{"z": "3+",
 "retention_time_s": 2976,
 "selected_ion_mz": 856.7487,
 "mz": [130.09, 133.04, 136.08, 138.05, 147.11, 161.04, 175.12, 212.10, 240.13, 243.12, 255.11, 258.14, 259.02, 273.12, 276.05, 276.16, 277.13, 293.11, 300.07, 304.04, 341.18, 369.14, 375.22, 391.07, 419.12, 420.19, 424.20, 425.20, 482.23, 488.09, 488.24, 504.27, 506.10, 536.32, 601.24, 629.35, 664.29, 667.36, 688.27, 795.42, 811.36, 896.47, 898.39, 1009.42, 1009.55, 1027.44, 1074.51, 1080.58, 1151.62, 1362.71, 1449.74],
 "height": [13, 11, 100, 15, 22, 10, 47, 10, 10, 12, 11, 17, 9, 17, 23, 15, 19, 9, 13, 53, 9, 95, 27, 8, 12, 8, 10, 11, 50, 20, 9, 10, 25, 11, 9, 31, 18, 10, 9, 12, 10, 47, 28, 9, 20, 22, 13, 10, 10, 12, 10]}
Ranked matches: {"GSQFVYGDHQSPNAAITQMTFLR": "confident, 99%"}
Share of listed intensity explained: 32%
Cleavages seen: 12 of 22
Source protein: Collagen type V alpha 2 chain (COL5A2, A0A9L0RVK7)
Taxon: Equus caballus
Order taken from the database: G1-Q3, V5-Q10, P12-N13, T20-L22
Fragment assignments:
  175.12 y1
  536.32 y4
  667.36 y5
  795.42 y6
  896.47 y7
  1009.55 y8
  1080.58 y9
  1151.62 y10
  1362.71 y12
  1449.74 y13
  273.12 b3
  420.19 b4
  255.11 b3-18
  136.08 imm(Y)

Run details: Biological source: Equus caballus. Conditions of this sample: material: synovial fluid; health: osteochondrosis; extract: ProteoMiner low-abundance protein enrichment, on-bead tryptic digest. The proteins had been digested by trypsin. What were the spectra measured on? Q Exactive.